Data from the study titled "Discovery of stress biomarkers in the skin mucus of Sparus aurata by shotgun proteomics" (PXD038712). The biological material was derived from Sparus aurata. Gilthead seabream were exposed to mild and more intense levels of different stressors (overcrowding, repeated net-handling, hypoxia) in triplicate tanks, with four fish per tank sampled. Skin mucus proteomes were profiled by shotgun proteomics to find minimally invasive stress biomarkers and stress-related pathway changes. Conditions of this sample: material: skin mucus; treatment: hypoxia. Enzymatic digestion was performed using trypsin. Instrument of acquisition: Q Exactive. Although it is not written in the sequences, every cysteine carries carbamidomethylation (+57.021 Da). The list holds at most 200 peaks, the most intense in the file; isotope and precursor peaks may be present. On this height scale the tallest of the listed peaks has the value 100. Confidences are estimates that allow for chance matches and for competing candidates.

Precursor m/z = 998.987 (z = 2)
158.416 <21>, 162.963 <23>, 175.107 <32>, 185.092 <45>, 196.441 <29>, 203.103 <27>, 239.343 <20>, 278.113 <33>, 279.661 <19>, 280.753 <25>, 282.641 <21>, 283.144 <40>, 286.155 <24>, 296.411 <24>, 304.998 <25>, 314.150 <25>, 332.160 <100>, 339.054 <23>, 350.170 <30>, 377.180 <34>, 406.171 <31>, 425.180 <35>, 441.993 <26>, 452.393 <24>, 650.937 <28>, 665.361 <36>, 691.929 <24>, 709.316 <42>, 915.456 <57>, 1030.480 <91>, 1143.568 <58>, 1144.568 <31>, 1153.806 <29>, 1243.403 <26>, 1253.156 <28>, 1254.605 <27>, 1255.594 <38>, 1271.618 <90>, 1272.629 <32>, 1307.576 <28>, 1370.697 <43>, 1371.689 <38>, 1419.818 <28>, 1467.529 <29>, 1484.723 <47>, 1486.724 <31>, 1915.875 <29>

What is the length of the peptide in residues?
It has 16 residues.

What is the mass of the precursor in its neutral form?
Subtract 1.00728 from the m/z and multiply the result by 2: 1995.959 Da.

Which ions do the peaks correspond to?
m/z 665.361: y5
m/z 915.456: y7 +SY
m/z 1030.480: y8 +D
m/z 1143.568: y9 +I
m/z 1271.618: y10 +Q
m/z 1370.697: y11 +V
m/z 1484.723: y12 +N
m/z 203.103: b2 +TT
m/z 350.170: b3 +F
m/z 1254.605: y10-NH3
m/z 185.092: b2-H2O
m/z 332.160: b3-H2O
m/z 709.316: b6-NH3
m/z 175.107: a2
m/z 278.113: int. YN
m/z 377.180: int. YNV
m/z 406.171: int. YNQ
m/z 425.180: int. FYN
m/z 1144.568: y9 isotope
m/z 1272.629: y10 isotope
m/z 1371.689: y11 isotope

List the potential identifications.
TTFYNVQIDSYNQYIK - 0.99

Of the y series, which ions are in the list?
y5, y7, y8, y9, y10, y11 and y12.

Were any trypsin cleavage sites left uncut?
No missed sites.

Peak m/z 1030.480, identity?
m/z: 1030.480 | Ion: y8 | Description: the last 8 residues (DSYNQYIK), charge 1+

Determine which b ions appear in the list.
b2 and b3.